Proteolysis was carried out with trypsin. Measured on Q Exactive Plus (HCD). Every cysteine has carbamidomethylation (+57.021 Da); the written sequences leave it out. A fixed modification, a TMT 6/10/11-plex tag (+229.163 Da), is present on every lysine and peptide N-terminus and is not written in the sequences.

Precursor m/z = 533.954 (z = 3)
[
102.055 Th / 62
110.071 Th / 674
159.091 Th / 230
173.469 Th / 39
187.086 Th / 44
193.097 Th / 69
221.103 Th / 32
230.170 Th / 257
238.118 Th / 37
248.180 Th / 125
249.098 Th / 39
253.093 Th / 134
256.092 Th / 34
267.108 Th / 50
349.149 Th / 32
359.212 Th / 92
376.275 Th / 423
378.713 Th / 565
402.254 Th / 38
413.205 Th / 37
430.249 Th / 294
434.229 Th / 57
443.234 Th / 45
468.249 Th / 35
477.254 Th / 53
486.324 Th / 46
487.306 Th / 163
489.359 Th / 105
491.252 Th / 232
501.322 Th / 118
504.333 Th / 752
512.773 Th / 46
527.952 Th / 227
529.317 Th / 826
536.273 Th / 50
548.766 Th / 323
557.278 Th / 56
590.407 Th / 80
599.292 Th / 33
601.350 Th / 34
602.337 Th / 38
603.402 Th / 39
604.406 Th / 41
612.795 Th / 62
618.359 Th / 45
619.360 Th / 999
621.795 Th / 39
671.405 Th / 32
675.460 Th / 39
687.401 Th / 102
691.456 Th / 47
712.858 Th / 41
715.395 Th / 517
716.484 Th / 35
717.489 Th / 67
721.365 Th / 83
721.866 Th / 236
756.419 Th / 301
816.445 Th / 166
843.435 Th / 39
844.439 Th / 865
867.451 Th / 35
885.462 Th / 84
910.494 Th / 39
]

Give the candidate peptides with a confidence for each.
- EAVWEHDQK (prob. 99%)

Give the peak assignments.
376.275 is y1; 504.333 is y2; 619.360 is y3; 756.419 is y4; 378.713 is y4++; 885.462 is y5; 443.234 is y5++; 536.273 is y6++; 359.212 is b1; 430.249 is b2; 529.317 is b3; 715.395 is b4; 844.439 is b5; 491.252 is b6++; 548.766 is b7++; 612.795 is b8++; 486.324 is y2-H2O; 487.306 is y2-NH3; 601.350 is y3-H2O; 602.337 is y3-NH3; 867.451 is y5-H2O; 434.229 is y5-H2O++; 402.254 is a2; 501.322 is a3; 687.401 is a4; 816.445 is a5; 527.952 is precursor-H2O+++; 249.098 is int EH-H2O; 253.093 is int HD; 267.108 is int EH; 102.055 is immonium E; 110.071 is immonium H; 159.091 is immonium W; 230.170 is intact tag

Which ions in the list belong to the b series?
b1, b2, b3, b4, b5, b6, b7 and b8.

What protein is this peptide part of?
pyridoxal kinase (CTHT_0061020, G0SF71, Chaetomium thermophilum), residues 248 to 256.